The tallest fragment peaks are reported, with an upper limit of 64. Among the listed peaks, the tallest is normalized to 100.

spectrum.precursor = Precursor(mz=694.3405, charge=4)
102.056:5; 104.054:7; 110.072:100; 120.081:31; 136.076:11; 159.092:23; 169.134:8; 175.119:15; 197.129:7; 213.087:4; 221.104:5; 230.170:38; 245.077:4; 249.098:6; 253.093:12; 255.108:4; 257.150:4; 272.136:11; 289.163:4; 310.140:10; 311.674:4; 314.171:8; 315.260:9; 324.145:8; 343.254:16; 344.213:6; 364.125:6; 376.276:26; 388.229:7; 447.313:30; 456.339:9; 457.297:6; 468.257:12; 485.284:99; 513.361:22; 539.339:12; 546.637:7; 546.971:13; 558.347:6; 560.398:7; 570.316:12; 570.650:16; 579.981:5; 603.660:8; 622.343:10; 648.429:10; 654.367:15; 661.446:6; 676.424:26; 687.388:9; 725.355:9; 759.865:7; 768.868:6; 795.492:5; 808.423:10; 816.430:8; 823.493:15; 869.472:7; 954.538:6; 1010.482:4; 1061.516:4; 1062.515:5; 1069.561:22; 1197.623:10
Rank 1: (tmt)-ILGYFMDQHDSVESDWHPVNR (confidence 99%)
Modified residues: a TMT 6/10/11-plex tag on the N-terminus; Error: +7.5 ppm; Matched intensity: 69%; Observed mass: 2773.333 Da
Matched peaks: 175.12 y1, 289.16 y2, 388.23 y3, 485.28 y4, 622.34 y5, 311.67 y5^2, 808.42 y6, 1010.48 y8, 343.25 b1, 456.34 b2, 513.36 b3, 676.42 b4, 823.49 b5, 954.54 b6, 1069.56 b7, 1197.62 b8, 725.36 b10^2, 768.87 b11^2, 272.14 y2-NH3, 468.26 y4-NH3, 759.87 b11-H2O^2, 315.26 a1, 648.43 a4, 169.13 int(PV-CO), 197.13 int(PV), 253.09 int(HD), 324.15 int(WH), 102.06 immonium E, 104.05 immonium M, 110.07 immonium H, 120.08 immonium F, 136.08 immonium Y, 159.09 immonium W, 230.17 tag ion

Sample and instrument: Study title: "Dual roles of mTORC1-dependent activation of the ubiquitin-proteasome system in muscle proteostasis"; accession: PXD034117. Sampled organism(s): Mus musculus. Proteomics of mouse muscle with chronic mTORC1 stimulation through muscle-specific Tsc1 deletion, with or without PKB/Akt stimulation, compared with controls. The study tests how mTORC1 drives ubiquitin-proteasome system stimulation and muscle atrophy. Sample details: material: skeletal muscle. The peptides result from digestion with trypsin. The measurements were made on Q Exactive HF.